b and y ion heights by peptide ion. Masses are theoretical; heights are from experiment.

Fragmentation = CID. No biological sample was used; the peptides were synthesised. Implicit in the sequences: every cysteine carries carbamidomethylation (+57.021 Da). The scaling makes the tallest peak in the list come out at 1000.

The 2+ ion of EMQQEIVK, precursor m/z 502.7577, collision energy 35
[147.113, 393](y1) [246.181, 696](y2) [261.090, 107](b2) [359.265, 375](y3) [372.716, 893](y6(2+)) [389.149, 36](b3) [438.236, 71](y7(2+)) [488.308, 857](y4)
[616.366, 1000](y5) [744.425, 357](y6) [759.334, 54](b6) [858.403, 161](b7)

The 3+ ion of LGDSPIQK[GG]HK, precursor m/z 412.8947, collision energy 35
[142.589, 10](y2(2+)) [171.113, 50](b2) [286.140, 20](b3) [373.172, 20](b4) [384.230, 10](y5(2+)) [432.756, 60](y6(2+)) [470.225, 20](b5) [476.272, 150](y7(2+))
[477.256, 70](b8(2+)) [526.310, 70](y3) [533.786, 340](y8(2+)) [562.296, 1000](y9(2+)) [654.368, 10](y4)

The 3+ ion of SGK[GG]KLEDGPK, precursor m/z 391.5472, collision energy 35
[145.061, 50](b2) [147.113, 40](y1) [244.166, 50](y2) [258.150, 70](b4(2+)) [273.132, 60](y5(2+)) [301.187, 1000](y3) [314.692, 270](b5(2+)) [329.674, 50](y6(2+))
[416.214, 310](y4) [436.727, 270](b7(2+)) [465.238, 160](b8(2+)) [513.764, 60](b9(2+)) [514.790, 340](y8(2+)) [515.294, 130](b4) [543.301, 390](y9(2+)) [545.257, 410](y5)
[628.378, 30](b5) [658.341, 60](y6) [786.436, 10](y7)

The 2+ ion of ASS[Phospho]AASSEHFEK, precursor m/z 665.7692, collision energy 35
[276.155, 60](y2) [326.075, 30](b3) [423.224, 310](y3) [432.198, 110](y7(2+)) [454.661, 10](b9(2+)) [467.717, 30](y8(2+)) [468.149, 120](b5) [503.235, 410](y9(2+))
[555.181, 30](b6) [560.283, 310](y4) [586.735, 400](y10(2+)) [592.716, 50](b11(2+)) [630.251, 60](y11(2+)) [642.213, 20](b7) [689.325, 160](y5) [771.256, 10](b8)
[776.357, 370](y6) [863.389, 1000](y7) [908.315, 100](b9) [934.427, 440](y8) [1005.464, 640](y9) [1055.383, 90](b10) [1172.462, 20](y10) [1184.426, 160](b11)

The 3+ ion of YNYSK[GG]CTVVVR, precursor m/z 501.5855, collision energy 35
[175.119, 10](y1) [274.187, 40](y2) [278.114, 90](b2) [367.205, 40](y6(2+)) [373.256, 270](y3) [385.677, 20](b5(2+)) [441.177, 40](b3) [465.692, 1000](b6(2+))
[472.324, 140](y4) [488.274, 50](y7(2+)) [516.216, 40](b7(2+)) [528.209, 20](b4) [531.790, 60](y8(2+)) [565.750, 90](b8(2+)) [573.372, 100](y5) [613.322, 220](y9(2+))
[615.285, 20](b9(2+)) [670.343, 40](y10(2+)) [733.403, 30](y6) [770.347, 30](b5) [930.377, 10](b6)

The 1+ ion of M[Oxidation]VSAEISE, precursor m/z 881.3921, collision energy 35
[334.143, 40](b3) [348.177, 10](y3) [405.180, 30](b4) [477.219, 30](y4) [534.223, 360](b5) [548.256, 110](y5) [635.288, 130](y6) [647.307, 1000](b6)
[734.339, 350](b7)

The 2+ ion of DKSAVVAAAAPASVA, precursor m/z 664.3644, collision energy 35
[244.129, 10](b2) [276.155, 20](y3) [402.198, 30](b4) [444.245, 910](y5) [491.272, 10](b11(2+)) [501.267, 230](b5) [515.282, 820](y6) [526.790, 20](b12(2+))
[570.306, 430](b13(2+)) [586.320, 250](y7) [600.335, 460](b6) [606.851, 30](y14(2+)) [619.841, 960](b14(2+)) [657.357, 20](y8) [671.372, 140](b7) [728.394, 360](y9)
[742.409, 440](b8) [813.446, 930](b9) [827.462, 240](y10) [884.484, 1000](b10) [926.531, 40](y11) [981.536, 20](b11) [997.568, 10](y12) [1052.573, 90](b12)
[1084.600, 30](y13) [1139.605, 190](b13)

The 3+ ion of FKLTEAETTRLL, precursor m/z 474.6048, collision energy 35
[201.147, 40](y3(2+)) [245.186, 90](y2) [251.671, 30](y4(2+)) [276.171, 320](b2) [302.195, 420](y5(2+)) [310.176, 100](b5(2+)) [345.695, 330](b6(2+)) [366.716, 80](y6(2+))
[389.255, 60](b3) [401.287, 490](y3) [402.235, 230](y7(2+)) [410.216, 1000](b7(2+)) [460.740, 290](b8(2+)) [466.756, 30](y8(2+)) [490.302, 90](b4) [502.335, 600](y4)
[511.264, 80](b9(2+)) [517.280, 40](y9(2+)) [573.822, 80](y10(2+)) [589.314, 450](b10(2+)) [603.382, 900](y5) [619.345, 370](b5) [637.869, 170](y11(2+)) [645.856, 550](b11(2+))
[690.382, 270](b6) [732.425, 120](y6) [803.462, 20](y7) [819.425, 210](b7)

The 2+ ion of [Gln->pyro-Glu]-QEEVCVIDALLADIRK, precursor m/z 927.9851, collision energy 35
[303.214, 40](y2) [370.124, 290](b3) [416.298, 600](y3) [469.193, 530](b4) [531.325, 210](y4) [564.343, 20](y10(2+)) [602.362, 310](y5) [613.877, 40](y11(2+))
[629.224, 300](b5) [693.892, 260](y12(2+)) [715.446, 530](y6) [728.292, 390](b6) [743.427, 100](y13(2+)) [807.948, 90](y14(2+)) [828.530, 360](y7) [841.376, 360](b7)
[899.567, 970](y8) [956.403, 140](b8) [1014.594, 1000](y9) [1027.440, 390](b9) [1127.678, 980](y10) [1140.524, 190](b10) [1226.747, 320](y11) [1253.608, 70](b11)
[1324.645, 20](b12) [1386.777, 240](y12) [1708.857, 50](b15)

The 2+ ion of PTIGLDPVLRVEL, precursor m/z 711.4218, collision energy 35
[312.192, 20](b3) [369.213, 50](b4) [413.263, 10](y7(2+)) [470.777, 20](y8(2+)) [482.297, 80](b5) [516.314, 140](y4) [527.319, 20](y9(2+)) [531.819, 100](b10(2+))
[555.830, 10](y10(2+)) [581.353, 110](b11(2+)) [597.324, 480](b6) [612.372, 120](y11(2+)) [629.398, 100](y5) [645.874, 450](b12(2+)) [694.377, 100](b7) [728.466, 30](y6)
[793.445, 40](b8) [825.519, 1000](y7) [906.529, 70](b9) [940.546, 420](y8) [1053.630, 90](y9) [1062.631, 80](b10) [1110.652, 290](y10) [1161.699, 60](b11)
[1223.736, 120](y11) [1324.783, 20](y12)